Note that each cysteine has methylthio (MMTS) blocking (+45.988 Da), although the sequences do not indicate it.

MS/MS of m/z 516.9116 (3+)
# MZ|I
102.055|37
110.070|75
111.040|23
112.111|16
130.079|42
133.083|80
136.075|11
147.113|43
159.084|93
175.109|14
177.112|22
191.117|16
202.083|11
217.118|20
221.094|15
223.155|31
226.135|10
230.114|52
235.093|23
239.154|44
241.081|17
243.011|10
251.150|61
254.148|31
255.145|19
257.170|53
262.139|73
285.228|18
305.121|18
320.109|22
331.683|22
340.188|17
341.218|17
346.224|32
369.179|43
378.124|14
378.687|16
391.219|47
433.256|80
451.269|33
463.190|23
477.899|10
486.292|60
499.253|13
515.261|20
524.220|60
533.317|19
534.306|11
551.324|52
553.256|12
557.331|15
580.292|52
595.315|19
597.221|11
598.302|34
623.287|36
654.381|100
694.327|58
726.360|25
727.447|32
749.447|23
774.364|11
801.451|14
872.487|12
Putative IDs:
1) HLLSM(ox)QEAVCIDK - 99%
Formula: C64H109N17O21S3
Monoisotopic mass: 1547.7146 Da
Matched intensity: 38%
Backbone bonds with an ion: 9 of 12
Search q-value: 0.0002
Precursor neutral mass: 1547.713 Da
Order taken from the database: H1-L2, L3-S4, C10-I11
Explained peaks: 102.06 (immonium E) | 110.07 (immonium H) | 147.11 (y1) | 223.16 (a2) | 226.14 (b4(2+)) | 251.15 (b2) | 262.14 (y2) | 320.11 (int(AVC)) | 346.22 (b3-H2O) | 433.26 (b4-H2O) | 451.27 (b4) | 524.22 (y4) | 534.31 (b5-CH4SO) | 580.29 (b5-H2O) | 598.30 (b5) | 623.29 (y5) | 694.33 (y6) | 726.36 (b6)

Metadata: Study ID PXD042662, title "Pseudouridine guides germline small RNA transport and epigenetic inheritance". The sample was obtained from Arabidopsis thaliana. Recorded for this sample: extract: anti-GFP immunoprecipitation. Peptides were generated by digestion with trypsin. Which instrument? Orbitrap Exploris 480.